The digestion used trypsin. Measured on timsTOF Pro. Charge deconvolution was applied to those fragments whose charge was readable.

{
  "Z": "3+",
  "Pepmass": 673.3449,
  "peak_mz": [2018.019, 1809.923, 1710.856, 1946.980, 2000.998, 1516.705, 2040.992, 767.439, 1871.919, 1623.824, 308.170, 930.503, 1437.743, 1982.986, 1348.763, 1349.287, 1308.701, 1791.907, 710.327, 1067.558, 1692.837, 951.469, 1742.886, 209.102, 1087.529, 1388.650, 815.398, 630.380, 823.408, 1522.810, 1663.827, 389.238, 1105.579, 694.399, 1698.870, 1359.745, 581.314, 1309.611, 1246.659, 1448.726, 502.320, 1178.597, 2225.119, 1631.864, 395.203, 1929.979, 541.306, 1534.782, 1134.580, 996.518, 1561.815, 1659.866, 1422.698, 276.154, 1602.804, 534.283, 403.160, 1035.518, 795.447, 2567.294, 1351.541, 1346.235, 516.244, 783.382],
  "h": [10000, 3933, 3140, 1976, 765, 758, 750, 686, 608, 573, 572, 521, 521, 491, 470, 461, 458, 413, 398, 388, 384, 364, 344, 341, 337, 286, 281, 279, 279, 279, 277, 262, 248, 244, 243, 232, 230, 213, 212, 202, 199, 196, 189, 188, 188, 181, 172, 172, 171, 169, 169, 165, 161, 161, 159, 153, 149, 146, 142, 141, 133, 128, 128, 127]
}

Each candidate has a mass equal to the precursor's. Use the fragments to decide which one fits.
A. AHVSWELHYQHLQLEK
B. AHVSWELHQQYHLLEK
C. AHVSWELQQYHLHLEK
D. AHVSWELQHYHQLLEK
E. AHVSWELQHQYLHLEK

D; AHVSWELQHYHQLLEK. Matches (b and y ions) = 19 for A, 19 for B, 19 for C, 25 for D and 20 for E.

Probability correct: 99%
Identified fragments:
276.154 → y2
389.238 → y3
502.320 → y4
630.380 → y5
767.439 → y6
930.503 → y7
1067.558 → y8
534.283 → y8²⁺
1308.701 → y10
1437.743 → y11
1623.824 → y12
1710.856 → y13
1809.923 → y14
1946.980 → y15
209.102 → b2
308.170 → b3
395.203 → b4
710.327 → b6
823.408 → b7
951.469 → b8
1388.650 → b11
1516.705 → b12
815.398 → b13²⁺
1742.886 → b14
1871.919 → b15
1178.597 → y9-NH3
1692.837 → y13-H2O
1791.907 → y14-H2O
2018.019 → precursor
403.160 → internal-SWE
516.244 → internal-SWEL